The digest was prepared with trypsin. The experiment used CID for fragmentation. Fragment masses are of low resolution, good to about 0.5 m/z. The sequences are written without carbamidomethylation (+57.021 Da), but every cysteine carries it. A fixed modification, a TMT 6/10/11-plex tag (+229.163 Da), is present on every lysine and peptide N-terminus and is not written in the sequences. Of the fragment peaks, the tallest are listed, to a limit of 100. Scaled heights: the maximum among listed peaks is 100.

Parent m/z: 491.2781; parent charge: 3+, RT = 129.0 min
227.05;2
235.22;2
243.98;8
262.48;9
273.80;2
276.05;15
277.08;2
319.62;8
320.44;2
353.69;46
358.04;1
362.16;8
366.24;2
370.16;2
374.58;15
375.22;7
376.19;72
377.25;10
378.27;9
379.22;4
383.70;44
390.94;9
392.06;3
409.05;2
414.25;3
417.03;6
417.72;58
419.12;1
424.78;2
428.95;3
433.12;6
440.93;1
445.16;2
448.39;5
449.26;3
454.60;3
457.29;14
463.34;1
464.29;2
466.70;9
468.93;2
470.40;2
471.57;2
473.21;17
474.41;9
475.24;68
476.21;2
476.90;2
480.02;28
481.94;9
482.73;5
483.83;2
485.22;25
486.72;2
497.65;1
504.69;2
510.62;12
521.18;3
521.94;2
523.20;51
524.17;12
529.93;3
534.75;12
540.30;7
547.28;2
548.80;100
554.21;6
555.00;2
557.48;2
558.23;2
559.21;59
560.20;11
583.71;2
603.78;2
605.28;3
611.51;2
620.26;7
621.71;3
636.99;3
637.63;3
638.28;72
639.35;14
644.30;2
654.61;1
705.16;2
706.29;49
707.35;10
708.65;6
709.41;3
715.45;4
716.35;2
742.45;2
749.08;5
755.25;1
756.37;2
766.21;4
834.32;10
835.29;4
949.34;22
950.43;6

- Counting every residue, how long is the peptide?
  It contains 8 residues.

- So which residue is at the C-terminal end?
  K, lysine.

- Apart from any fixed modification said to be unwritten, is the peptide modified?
  No, none to report.

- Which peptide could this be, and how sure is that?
  DTLFQDFK
Assignment confidence: almost certain

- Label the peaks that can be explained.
  b7²⁺	548.80
y3	638.28
y1	376.19
b6²⁺	475.24
b3	559.21
b5²⁺	417.72
y2	523.20
b4	706.29
b4²⁺	353.69
y4²⁺	383.70
parent-H2O³⁺	485.22
b6	949.34
y4-H2O²⁺	374.58
y3 iso1	639.35
y5²⁺	457.29
y2 iso1	524.17
b3 iso1	560.20
b5	834.32
y1 iso1	377.25
b4 iso1	707.35
y3²⁺	319.62
y3-H2O	620.26
b6 iso1	950.43
b5 iso1	835.29